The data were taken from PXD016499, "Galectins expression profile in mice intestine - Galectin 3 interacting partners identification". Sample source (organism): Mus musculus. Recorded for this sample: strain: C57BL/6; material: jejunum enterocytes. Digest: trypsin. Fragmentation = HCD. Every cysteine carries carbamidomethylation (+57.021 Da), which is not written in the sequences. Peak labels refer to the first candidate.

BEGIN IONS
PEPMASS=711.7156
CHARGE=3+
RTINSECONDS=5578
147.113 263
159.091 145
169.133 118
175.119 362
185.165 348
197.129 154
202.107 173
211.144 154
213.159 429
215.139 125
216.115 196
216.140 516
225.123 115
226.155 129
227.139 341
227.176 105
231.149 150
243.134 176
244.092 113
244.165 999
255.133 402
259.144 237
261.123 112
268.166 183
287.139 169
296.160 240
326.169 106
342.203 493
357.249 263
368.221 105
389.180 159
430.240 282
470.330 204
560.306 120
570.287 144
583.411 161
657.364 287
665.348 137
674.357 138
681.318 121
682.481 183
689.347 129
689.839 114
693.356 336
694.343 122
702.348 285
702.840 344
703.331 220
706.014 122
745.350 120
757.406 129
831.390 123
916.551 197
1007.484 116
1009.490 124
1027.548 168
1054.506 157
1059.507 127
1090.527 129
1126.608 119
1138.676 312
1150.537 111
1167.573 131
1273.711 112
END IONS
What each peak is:
147.11: y1
244.17: y2
357.25: y3
470.33: y4
583.41: y5
682.48: y6
916.55: y8
213.16: b2
342.20: b3
570.29: b5
226.16: y2-H2O
227.14: y2-NH3
185.17: a2
244.09: internal GGE
389.18: internal PYQ
Suggested sequence: VLEMPYQGGELSM(ox)VILLPK [99%]
PTMs: oxidation on M13; Chemical formula: C97H161N21O28S2; Calculated monoisotopic mass: 2132.1261 Da; Intensity explained: 34%; Bonds covered: 10 of 18; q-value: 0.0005; Source protein: Leukocyte elastase inhibitor A (Serpinb1a, Q9D154); Location: 216-234; Measured neutral mass: 2132.125 Da; Order not fixed by the main ion series: V1-L2, M4-P5, Y6-L11, S12-M13